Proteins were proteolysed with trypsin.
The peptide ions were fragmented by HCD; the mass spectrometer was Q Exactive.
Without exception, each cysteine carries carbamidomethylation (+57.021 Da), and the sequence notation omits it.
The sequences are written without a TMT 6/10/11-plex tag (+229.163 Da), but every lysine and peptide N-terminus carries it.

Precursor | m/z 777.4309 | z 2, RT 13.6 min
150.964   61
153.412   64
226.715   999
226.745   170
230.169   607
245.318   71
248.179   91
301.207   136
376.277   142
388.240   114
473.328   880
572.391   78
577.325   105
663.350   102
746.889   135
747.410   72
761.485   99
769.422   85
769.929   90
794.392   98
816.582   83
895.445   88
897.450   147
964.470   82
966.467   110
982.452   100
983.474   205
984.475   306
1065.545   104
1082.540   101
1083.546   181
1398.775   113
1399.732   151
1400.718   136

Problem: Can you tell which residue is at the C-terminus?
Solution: K = lysine.

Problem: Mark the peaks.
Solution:
  230.17 intact tag
  301.21 b1
  376.28 y1
  388.24 b2
  473.33 y2
  572.39 y3
  663.35 b5
  794.39 b6
  895.45 b7
  964.47 b8-H2O
  982.45 b8

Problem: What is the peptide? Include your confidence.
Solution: ASTSSMTSVPK
Estimated probability: 99%
Runners-up: none found

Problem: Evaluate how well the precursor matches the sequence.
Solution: The m/z calculates to 777.4341, so the error is -4.1 ppm.